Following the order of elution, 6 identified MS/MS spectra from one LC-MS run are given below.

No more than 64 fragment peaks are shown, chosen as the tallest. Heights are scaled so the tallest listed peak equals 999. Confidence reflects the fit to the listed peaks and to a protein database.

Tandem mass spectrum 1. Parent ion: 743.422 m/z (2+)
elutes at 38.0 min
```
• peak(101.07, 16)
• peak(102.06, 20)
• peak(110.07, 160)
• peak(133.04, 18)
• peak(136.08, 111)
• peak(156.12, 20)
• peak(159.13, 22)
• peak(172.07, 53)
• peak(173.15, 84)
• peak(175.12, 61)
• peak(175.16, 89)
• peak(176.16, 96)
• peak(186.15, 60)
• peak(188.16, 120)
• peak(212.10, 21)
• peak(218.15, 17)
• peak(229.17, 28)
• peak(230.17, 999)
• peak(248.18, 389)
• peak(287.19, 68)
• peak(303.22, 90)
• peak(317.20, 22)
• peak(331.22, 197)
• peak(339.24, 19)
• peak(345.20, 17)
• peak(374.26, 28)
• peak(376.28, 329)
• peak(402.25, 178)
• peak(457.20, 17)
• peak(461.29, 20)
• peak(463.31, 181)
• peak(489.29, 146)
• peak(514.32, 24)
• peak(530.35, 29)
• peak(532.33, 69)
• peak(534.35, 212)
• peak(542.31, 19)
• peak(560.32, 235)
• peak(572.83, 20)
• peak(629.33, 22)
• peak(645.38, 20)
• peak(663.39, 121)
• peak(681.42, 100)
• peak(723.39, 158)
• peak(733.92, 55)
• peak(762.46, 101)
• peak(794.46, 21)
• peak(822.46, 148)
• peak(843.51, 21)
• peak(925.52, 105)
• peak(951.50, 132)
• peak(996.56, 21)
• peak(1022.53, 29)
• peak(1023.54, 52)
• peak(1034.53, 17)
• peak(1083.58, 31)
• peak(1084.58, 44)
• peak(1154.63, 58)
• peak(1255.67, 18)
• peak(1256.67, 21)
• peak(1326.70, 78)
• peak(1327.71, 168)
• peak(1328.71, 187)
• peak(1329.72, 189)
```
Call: (tmt)-TASAYVEASK(tmt) at M+1
Assignment confidence: confident
Modifications: a TMT 6/10/11-plex tag on the N-terminus and a TMT 6/10/11-plex tag on K10
Chemical formula: C60[13C]8H111N13[15N]2O21
Matched intensity: 63%
Stretches of unproven order: none
What each peak is:
376.28: y_1
463.31: y_2
534.35: y_3
663.39: y_4
762.46: y_5
925.52: y_6
996.56: y_7
1083.58: y_8
1154.63: y_9
331.22: b_1
402.25: b_2
489.29: b_3
560.32: b_4
723.39: b_5
822.46: b_6
951.50: b_7
1022.53: b_8
645.38: y_4-H2O
542.31: b_4-H2O
303.22: a_1
374.26: a_2
461.29: a_3
532.33: a_4
794.46: a_6
733.92: precursor-H2O(2+)
102.06: immonium E
136.08: immonium Y
230.17: intact tag
1023.54: b_8+i
1084.58: y_8+i

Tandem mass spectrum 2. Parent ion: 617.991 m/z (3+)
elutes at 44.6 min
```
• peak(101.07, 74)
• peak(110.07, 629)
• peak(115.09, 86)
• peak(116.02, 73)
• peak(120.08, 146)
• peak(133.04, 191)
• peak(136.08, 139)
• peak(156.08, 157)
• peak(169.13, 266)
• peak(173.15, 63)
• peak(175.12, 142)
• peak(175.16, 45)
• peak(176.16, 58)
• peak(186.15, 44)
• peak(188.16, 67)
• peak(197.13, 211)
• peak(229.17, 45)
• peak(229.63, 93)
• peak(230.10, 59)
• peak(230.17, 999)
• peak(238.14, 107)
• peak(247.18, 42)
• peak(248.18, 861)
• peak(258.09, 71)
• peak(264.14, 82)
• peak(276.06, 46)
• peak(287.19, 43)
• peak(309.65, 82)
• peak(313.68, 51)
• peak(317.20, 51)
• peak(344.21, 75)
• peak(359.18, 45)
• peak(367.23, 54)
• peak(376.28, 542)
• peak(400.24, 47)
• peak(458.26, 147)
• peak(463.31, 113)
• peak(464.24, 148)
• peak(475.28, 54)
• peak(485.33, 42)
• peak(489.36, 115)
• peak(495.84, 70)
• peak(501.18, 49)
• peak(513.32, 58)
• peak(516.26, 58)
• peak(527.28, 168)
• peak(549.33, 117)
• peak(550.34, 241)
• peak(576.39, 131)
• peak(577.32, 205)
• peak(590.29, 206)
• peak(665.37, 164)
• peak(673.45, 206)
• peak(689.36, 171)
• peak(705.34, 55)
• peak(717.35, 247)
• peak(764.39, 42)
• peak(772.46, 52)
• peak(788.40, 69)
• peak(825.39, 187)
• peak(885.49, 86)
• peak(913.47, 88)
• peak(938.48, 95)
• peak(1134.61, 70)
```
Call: (tmt)-GGNC(cam)VPVIC(cam)DSSK(tmt) at M+1
Assignment confidence: fairly confident
Modifications: a TMT 6/10/11-plex tag on the N-terminus, carbamidomethylation on C4, carbamidomethylation on C9 and a TMT 6/10/11-plex tag on K13
Chemical formula: C71[13C]8H133N19[15N]2O25S2
Matched intensity: 37%
Stretches of unproven order: C4-V5, P6-V7
What each peak is:
376.28: y_1
463.31: y_2
550.34: y_3
665.37: y_4
825.39: y_5
938.48: y_6
1134.61: y_8
287.19: b_1
344.21: b_2
458.26: b_3
717.35: b_5
913.47: b_7
689.36: a_5
133.04: immonium C(cam)
230.17: intact tag

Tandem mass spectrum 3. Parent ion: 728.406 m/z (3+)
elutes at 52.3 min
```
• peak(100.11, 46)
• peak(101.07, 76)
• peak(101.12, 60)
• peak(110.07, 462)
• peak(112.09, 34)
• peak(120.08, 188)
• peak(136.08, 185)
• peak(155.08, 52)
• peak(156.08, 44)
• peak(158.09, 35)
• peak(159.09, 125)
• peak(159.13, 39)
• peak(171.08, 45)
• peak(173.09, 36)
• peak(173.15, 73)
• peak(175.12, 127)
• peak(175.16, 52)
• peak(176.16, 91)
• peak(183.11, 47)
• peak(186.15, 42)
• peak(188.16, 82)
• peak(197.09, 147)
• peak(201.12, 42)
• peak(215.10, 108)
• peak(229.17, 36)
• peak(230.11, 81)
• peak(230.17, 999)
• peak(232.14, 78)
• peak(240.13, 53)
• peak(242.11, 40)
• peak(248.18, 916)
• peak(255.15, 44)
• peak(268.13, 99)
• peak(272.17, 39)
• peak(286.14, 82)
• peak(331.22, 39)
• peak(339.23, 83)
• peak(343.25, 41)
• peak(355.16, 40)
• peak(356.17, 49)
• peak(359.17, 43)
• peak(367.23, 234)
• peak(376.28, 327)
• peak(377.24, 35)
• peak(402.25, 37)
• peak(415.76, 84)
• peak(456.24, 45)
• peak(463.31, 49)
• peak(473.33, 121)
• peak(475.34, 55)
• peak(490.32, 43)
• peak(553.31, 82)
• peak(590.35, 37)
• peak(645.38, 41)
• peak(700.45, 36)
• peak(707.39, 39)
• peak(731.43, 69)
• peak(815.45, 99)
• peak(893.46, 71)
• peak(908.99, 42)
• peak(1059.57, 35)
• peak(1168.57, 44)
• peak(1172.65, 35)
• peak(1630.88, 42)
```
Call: (tmt)-HWPFNVINDNSRPK(tmt) at M+1
Assignment confidence: confident
Modifications: a TMT 6/10/11-plex tag on the N-terminus and a TMT 6/10/11-plex tag on K14
Chemical formula: C94[13C]8H154N26[15N]2O25
Matched intensity: 46%
Stretches of unproven order: P3-N5, N8-D9, N10-R12
What each peak is:
376.28: y_1
473.33: y_2
415.76: y_5(2+)
1059.57: y_7
1172.65: y_8
815.45: y_12(2+)
367.23: b_1
553.31: b_2
456.24: b_5(2+)
893.46: b_5-H2O
339.23: a_1
359.17: internal-PFN
110.07: immonium H
112.09: immonium R-NH3
120.08: immonium F
159.09: immonium W
230.17: intact tag

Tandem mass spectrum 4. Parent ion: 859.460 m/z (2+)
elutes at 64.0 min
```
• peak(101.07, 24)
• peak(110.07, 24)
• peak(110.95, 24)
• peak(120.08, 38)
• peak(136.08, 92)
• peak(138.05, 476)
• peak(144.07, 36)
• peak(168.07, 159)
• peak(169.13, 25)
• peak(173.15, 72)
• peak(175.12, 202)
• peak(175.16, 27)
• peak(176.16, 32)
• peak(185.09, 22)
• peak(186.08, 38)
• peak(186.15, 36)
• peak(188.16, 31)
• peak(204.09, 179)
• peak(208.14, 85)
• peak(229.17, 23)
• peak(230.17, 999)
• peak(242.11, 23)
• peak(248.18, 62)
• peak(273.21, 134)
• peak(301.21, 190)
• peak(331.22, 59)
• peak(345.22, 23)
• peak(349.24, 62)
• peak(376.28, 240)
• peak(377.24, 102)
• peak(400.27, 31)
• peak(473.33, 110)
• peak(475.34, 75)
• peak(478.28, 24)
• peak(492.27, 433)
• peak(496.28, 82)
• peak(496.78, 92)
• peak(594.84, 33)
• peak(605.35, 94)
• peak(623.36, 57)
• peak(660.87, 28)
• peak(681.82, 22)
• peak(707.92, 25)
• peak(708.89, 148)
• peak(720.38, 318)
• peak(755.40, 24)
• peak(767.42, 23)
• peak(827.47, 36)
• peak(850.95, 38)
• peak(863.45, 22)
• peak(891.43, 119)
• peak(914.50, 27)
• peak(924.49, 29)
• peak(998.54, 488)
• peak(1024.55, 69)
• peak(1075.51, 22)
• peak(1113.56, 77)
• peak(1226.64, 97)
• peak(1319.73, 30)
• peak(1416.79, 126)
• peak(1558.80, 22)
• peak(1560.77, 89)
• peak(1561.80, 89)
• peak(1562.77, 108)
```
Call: (tmt)-FDLN(deam)GNPVQGTGLR
Assignment confidence: confident
Modifications: a TMT 6/10/11-plex tag on the N-terminus and deamidation on N4
Chemical formula: C72[13C]4H121N20[15N]O24
Matched intensity: 48%
Stretches of unproven order: G5-N6, P7-T11, G12-L13
What each peak is:
175.12: y_1
345.22: y_3
827.47: y_8
998.54: y_10
1113.56: y_11
1226.64: y_12
377.24: b_1
492.27: b_2
605.35: b_3
720.38: b_4
891.43: b_6
924.49: y_9-NH3
349.24: a_1
863.45: a_6
850.95: precursor-NH3(2+)
101.07: immonium Q
120.08: immonium F
230.17: intact tag

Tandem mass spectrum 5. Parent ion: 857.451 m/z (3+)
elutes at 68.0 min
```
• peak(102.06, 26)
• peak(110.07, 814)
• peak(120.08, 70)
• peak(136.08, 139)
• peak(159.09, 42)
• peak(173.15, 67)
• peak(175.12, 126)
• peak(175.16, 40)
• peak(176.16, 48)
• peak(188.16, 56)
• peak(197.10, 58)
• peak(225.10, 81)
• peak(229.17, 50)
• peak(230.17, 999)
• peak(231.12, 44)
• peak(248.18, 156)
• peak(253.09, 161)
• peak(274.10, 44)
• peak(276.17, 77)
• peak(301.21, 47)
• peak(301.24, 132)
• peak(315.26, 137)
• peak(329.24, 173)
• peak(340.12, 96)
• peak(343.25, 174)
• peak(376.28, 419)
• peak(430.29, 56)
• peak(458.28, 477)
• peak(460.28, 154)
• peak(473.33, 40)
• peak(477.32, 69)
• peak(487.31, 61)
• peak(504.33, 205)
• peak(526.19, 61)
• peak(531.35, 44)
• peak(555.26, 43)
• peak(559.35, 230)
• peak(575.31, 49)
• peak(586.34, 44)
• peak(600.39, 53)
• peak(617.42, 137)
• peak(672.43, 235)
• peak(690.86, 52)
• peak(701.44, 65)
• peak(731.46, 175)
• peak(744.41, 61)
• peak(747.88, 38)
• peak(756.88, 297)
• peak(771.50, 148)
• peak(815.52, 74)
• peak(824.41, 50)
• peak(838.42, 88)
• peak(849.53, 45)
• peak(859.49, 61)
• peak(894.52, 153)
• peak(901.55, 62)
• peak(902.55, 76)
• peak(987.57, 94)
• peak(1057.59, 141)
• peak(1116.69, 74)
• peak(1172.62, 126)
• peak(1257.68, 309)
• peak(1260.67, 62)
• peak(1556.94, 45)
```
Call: (tmt)-VMVIVTDGESHDYYNLQK(tmt) at M+1
Assignment confidence: confident
Modifications: a TMT 6/10/11-plex tag on the N-terminus and a TMT 6/10/11-plex tag on K18
Chemical formula: C109[13C]8H183N25[15N]2O35S
Matched intensity: 66%
Stretches of unproven order: T6-D7, G8-S10
What each peak is:
376.28: y_1
504.33: y_2
617.42: y_3
731.46: y_4
894.52: y_5
1057.59: y_6
1172.62: y_7
329.24: b_1
460.28: b_2
559.35: b_3
672.43: b_4
771.50: b_5
987.57: b_7
1260.67: b_10
756.88: b_12(2+)
838.42: b_13(2+)
487.31: y_2-NH3
600.39: y_3-NH3
747.88: b_12-H2O(2+)
301.24: a_1
531.35: a_3
197.10: internal-SH-CO
225.10: internal-SH
231.12: internal-MV
253.09: internal-HD
274.10: internal-TDG
340.12: internal-SHD
102.06: immonium E
110.07: immonium H
136.08: immonium Y
230.17: intact tag

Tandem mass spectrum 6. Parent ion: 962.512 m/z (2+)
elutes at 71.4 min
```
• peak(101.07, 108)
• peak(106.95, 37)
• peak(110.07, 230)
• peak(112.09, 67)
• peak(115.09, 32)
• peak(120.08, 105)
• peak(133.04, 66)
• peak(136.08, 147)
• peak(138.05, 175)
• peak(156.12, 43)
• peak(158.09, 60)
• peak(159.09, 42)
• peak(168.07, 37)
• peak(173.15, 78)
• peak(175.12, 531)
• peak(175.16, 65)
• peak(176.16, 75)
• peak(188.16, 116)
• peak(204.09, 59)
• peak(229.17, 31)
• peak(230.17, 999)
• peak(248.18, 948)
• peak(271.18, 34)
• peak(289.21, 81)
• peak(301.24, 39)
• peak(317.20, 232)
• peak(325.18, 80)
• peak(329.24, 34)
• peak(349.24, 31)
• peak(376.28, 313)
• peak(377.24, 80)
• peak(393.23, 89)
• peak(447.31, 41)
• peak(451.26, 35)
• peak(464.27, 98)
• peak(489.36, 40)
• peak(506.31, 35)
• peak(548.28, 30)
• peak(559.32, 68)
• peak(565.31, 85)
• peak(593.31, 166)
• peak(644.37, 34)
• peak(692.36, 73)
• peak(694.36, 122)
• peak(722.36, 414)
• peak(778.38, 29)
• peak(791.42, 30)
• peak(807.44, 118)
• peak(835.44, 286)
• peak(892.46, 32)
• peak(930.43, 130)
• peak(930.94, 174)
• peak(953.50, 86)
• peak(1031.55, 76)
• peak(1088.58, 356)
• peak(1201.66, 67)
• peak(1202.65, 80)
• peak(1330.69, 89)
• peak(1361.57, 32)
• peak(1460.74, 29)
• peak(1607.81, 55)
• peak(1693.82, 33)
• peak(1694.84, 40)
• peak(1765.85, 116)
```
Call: (tmt)-SFEELPVQAQNYIR at M+1
Assignment confidence: confident
Modifications: a TMT 6/10/11-plex tag on the N-terminus
Chemical formula: C84[13C]4H136N21[15N]O26
Matched intensity: 55%
Stretches of unproven order: P6-V7, Q8-Q10, Y12-I13
What each peak is:
175.12: y_1
451.26: y_3
565.31: y_4
892.46: y_7
1088.58: y_9
1201.66: y_10
1330.69: y_11
317.20: b_1
464.27: b_2
593.31: b_3
722.36: b_4
835.44: b_5
1031.55: b_7
158.09: y_1-NH3
271.18: y_2-NH3
548.28: y_4-NH3
289.21: a_1
694.36: a_4
953.50: precursor-NH3(2+)
325.18: internal-PVQ
101.07: immonium Q
112.09: immonium R-NH3
120.08: immonium F
136.08: immonium Y
230.17: intact tag
1202.65: y_10+i

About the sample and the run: Origin (species): Oreochromis niloticus niloticus. Sample conditions: fraction: 10. The protein sample was treated with trypsin for digestion. Spectra were acquired by HCD fragmentation; the instrument was Q Exactive.